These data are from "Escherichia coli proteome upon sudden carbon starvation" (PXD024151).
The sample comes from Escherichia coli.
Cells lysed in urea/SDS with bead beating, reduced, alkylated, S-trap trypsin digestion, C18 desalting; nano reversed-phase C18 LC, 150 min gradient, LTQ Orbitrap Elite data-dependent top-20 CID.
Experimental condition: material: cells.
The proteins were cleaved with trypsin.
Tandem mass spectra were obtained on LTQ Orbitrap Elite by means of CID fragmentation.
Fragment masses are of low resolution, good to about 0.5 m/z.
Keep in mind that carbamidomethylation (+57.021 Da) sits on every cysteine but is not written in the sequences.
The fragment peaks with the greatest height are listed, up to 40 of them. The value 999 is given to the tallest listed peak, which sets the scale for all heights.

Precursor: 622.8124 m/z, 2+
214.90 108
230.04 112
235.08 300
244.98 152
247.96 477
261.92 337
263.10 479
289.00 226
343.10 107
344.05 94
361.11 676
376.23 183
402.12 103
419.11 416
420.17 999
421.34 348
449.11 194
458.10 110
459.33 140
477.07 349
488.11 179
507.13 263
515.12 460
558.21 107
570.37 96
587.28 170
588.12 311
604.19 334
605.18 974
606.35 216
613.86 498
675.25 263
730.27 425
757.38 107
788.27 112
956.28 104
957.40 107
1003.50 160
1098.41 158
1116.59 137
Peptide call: ERSDEIPEAAK 0.98
Calculated mass: 1243.6044 Da | Intensity explained: 20% | Protein: Met repressor (metJ, P0A8U8) | Protein positions: 80-90 | Taxon: Escherichia coli
Fragment assignments:
289.00,y3
488.11,b4
515.12,y5
558.21,y10++
613.86,prec-H2O++
730.27,b6
757.38,y7
956.28,b8
1098.41,b10